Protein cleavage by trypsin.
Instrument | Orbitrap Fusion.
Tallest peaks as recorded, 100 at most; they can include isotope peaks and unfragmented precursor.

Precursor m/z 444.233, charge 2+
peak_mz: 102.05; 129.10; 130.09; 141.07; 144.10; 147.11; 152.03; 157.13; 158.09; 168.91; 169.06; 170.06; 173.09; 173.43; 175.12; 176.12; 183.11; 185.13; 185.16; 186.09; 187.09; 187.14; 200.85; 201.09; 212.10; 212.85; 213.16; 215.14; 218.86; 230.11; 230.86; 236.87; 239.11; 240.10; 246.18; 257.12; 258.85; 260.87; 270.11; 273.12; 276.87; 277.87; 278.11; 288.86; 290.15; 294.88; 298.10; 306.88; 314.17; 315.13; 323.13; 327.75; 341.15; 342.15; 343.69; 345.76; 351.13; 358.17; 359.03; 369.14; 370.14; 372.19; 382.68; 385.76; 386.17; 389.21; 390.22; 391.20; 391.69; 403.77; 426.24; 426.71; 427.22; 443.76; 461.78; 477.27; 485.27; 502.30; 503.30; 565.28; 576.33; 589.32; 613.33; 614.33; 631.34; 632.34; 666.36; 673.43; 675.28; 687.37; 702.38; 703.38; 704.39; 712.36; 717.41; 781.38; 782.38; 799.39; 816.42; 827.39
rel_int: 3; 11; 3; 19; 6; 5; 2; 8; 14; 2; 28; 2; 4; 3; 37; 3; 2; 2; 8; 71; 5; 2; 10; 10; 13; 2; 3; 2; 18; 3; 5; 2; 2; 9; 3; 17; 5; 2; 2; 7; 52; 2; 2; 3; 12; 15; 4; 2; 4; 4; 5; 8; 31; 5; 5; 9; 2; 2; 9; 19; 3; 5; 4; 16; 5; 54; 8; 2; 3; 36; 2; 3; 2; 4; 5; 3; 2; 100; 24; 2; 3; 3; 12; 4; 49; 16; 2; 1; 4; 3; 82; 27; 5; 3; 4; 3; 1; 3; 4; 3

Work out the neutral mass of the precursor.
Take the m/z, subtract 1.00728, multiply what remains by 2, and you get 886.451 Da.

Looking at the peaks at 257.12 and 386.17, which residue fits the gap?
The step is 129.05; glutamate (E) has residue mass 129.04 and matches it.

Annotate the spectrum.
imm. E 102.05
a2 158.09
b2-NH3 169.06
b2-NH3 isotope 170.06
internal AE-CO 173.09
y1 175.12
y1 isotope 176.12
internal IV-CO 185.16
b2 186.09
b2 isotope 187.09
internal AE 201.09
internal IV 213.16
b3-H2O 239.11
b3-NH3 240.10
b3 257.12
y2-NH3 273.12
y2 290.15
internal AEI 314.17
internal NAE 315.13
a4 358.17
b4-NH3 369.14
b4-NH3 isotope 370.14
y3-NH3 372.19
b4 386.17
y3 389.21
y3 isotope 390.22
y4-NH3 485.27
y4 502.30
y4 isotope 503.30
y5-H2O 613.33
y5-H2O isotope 614.33
y5 631.34
y5 isotope 632.34
y6 702.38
y6 isotope 703.38
y7-NH3 799.39
y7 816.42

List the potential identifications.
#1 ANAEIVDR (prob. 99%)

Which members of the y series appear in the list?
y1, y2, y3, y4, y5, y6 and y7.

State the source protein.
ABC transporter substrate-binding protein (ABID13_003717, A0A3E2V974, Enterocloster citroniae), residues 122 to 129 (other genes whose proteins hold it: 1).

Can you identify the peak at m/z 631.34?
m/z 631.34 corresponds to y5, i.e. the last 5 residues (EIVDR), charge 1+.